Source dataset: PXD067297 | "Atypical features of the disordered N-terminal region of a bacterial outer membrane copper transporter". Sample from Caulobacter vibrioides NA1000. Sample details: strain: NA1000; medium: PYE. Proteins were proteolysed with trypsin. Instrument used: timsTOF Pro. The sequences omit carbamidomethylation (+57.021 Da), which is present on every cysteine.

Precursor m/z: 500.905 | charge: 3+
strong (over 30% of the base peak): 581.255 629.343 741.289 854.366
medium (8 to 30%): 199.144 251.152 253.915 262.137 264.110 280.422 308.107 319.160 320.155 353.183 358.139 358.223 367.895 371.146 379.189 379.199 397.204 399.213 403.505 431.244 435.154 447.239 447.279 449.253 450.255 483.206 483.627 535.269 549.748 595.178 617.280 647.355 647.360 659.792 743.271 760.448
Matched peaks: y2 +DK (262.137), y3 +G (319.160), y5 +FD (581.255), y6 +C (741.289), y6++ (371.146), y7 +L (854.366), b2 +LH (251.152), b4 +PT (449.253), b6 +PT (647.355), b7 +L (760.448), y11-NH3++ (617.280), b4-H2O (431.244), b6-H2O (629.343), int(CF) (308.107)
Suggested sequence: LHPTPTLCFDGDK
Certainty: 0.90
Chemical formula: C66H101N17O21S
Monoisotopic mass: 1499.7079 Da
Matched intensity: 53%
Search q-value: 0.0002
Protein's organism: Caulobacter vibrioides